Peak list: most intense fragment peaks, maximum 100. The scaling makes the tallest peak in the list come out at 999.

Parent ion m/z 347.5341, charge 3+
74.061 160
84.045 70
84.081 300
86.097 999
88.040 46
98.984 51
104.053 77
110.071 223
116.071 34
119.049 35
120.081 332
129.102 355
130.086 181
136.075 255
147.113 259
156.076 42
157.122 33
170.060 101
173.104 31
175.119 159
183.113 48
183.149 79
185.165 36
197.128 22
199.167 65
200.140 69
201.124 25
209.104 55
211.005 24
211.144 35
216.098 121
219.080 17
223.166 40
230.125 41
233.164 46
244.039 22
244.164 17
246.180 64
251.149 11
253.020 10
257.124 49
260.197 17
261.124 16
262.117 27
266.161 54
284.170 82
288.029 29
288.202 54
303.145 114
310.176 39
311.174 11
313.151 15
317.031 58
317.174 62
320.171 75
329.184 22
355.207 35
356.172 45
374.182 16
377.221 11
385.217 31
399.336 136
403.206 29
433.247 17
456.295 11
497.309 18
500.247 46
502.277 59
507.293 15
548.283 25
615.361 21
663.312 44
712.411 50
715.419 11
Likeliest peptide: TNLPIFAHK
How sure: 0.99
Also possible: none
Elemental formula: C49H77N13O12
Calculated mass: 1039.5815 Da
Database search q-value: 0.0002
Protein match: Sorting nexin-3 (G4VLM8)
Position in protein: 59-67
Order not fixed by the main ion series: T1-N2
Annotated peaks: [(74.061, "y(1)++"), (84.081, "imm(K-NH3)"), (86.097, "imm(L/I)"), (110.071, "imm(H)"), (120.081, "imm(F)"), (129.102, "y(1)-H2O+"), (130.086, "y(1)-NH3+"), (147.113, "y(1)+"), (183.149, "internal-LP-CO"), (209.104, "internal-AH"), (211.144, "internal-LP"), (216.098, "b(2)+"), (266.161, "y(2)-H2O+"), (284.170, "y(2)+"), (311.174, "b(3)-H2O+"), (329.184, "b(3)+"), (355.207, "y(3)+"), (356.172, "internal-FAH"), (502.277, "y(4)+"), (615.361, "y(5)+"), (712.411, "y(6)+")]

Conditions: Origin (species): Schistosoma mansoni. Conditions of this sample: material: male posterior third (back end); time: adult, 45 days after mouse infection; sex: male. Digestion was done with trypsin.